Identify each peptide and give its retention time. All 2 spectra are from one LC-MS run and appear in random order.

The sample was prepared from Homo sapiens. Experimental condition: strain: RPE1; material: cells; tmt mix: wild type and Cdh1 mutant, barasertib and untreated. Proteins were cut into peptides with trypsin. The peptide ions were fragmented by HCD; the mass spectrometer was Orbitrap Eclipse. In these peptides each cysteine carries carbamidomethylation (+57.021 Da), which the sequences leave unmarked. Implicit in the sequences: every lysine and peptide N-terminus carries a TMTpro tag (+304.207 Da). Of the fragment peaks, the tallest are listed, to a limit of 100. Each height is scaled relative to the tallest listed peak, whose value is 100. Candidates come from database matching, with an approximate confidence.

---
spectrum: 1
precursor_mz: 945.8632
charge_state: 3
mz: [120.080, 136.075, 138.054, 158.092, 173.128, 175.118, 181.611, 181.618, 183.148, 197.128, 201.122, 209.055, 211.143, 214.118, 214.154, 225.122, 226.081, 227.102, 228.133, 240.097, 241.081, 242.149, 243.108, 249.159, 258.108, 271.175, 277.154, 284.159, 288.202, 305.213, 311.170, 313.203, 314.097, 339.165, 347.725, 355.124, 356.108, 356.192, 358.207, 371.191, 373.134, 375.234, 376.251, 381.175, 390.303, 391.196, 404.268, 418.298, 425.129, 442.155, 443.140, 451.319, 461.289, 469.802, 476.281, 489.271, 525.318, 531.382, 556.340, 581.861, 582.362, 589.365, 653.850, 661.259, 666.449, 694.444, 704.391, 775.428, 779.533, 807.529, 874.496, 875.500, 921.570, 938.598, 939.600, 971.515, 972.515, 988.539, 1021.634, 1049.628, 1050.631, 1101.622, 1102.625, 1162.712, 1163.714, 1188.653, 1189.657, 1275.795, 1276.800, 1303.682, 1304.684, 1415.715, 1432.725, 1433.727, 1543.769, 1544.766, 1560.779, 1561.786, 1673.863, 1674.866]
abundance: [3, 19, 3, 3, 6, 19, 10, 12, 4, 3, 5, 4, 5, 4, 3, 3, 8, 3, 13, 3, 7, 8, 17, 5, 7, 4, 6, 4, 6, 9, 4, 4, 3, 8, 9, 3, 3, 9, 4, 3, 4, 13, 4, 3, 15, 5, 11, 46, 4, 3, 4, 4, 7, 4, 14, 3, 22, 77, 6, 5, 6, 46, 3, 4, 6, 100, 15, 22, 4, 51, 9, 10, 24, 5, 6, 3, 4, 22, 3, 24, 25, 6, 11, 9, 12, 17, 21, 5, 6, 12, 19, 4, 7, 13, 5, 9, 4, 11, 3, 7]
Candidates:
  IIYLNQLLQEDSLNVADLTSLR (confident)
Fragment ions:
694.444: b3
531.382: b2
807.529: b4
418.298: b1
589.365: y5
1050.631: b6 isotope
1049.628: b6
921.570: b5
988.539: y9
775.428: y7
1189.657: y11 isotope
175.118: y1
136.075: immonium Y
1304.684: y12 isotope
1188.653: y11
243.108: int NQ
704.391: y6
390.303: a1
476.281: y4
375.234: y3
228.133: int LN
1303.682: y12
1163.714: b7 isotope
875.500: y8 isotope
1162.712: b7
874.496: y8
305.213: cleaved tag
356.192: int LNQ
242.149: int QL
258.108: int QE
1432.725: y13
1101.622: y10
173.128: int SL-CO
666.449: a3
1276.800: b8 isotope
288.202: y2
277.154: int IY
201.122: int SL
391.196: int YLN
249.159: int IY-CO
1275.795: b8
358.207: y3-NH3
271.175: y2-NH3
779.533: a4
1560.779: y14
214.118: int NV
373.134: int QED
355.124: int QED-H2O
1021.634: a6
214.154: int QL-CO
158.092: y1-NH3
971.515: y9-NH3
240.097: int QE-H2O
371.191: int LQE
1673.863: y15
tR = 144.0 min

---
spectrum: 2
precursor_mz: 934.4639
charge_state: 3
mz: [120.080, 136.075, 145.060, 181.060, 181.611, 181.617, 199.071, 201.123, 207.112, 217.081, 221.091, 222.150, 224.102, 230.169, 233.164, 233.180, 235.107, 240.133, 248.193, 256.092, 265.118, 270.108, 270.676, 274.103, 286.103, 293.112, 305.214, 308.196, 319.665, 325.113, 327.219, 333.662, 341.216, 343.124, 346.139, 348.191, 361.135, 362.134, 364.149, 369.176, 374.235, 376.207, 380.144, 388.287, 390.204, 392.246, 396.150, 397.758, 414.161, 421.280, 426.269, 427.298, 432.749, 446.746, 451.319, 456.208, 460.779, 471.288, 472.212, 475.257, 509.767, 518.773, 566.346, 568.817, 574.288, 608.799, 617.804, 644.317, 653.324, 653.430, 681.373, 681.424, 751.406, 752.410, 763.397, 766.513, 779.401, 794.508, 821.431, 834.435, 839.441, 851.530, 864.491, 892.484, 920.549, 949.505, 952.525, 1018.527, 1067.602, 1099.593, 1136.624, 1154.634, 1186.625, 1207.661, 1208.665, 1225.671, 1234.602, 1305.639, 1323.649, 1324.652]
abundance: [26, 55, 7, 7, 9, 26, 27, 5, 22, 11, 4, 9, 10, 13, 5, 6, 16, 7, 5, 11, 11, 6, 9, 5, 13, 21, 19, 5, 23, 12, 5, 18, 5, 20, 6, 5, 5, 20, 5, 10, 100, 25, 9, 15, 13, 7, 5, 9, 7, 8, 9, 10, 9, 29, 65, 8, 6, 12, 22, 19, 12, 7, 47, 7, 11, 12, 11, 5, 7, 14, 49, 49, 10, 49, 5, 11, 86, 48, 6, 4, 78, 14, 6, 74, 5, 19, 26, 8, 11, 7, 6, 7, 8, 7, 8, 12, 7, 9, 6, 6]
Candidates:
  S(+79.97)PPLIGSESAYESFLSADDK (confident)
Fragment ions:
779.401: b4
839.441: y5
892.484: b5
451.319: y1
136.075: immonium Y
752.410: y4
681.373: y3
681.424: b4-H3PO4
794.508: b5-H3PO4
566.346: y2
199.071: int SE-H2O
952.525: y6
120.080: immonium F
207.112: int AY-CO
472.212: b1
293.112: int YE
362.134: int YES-H2O
949.505: b6
305.214: cleaved tag
235.107: int AY
851.530: b6-H3PO4
1225.671: b10-H3PO4
471.288: b2-H3PO4
217.081: int SE
256.092: int GSE-H2O
1067.602: b8-H3PO4
265.118: int YE-CO
751.406: a4
1305.639: b10-H2O
380.144: int YES
1186.625: y8
1018.527: b7-H2O
421.280: int PPLI
145.060: int GS
1154.634: b9-H3PO4
1099.593: y7
1234.602: b9-H2O
1324.652: b10 isotope
1323.649: b10
821.431: y5-H2O
864.491: a5
346.139: int AYE-H2O
348.191: int SFL
361.135: int GSES
308.196: int PPL
364.149: int AYE
201.123: int LS
274.103: int GSE
tR = 102.2 min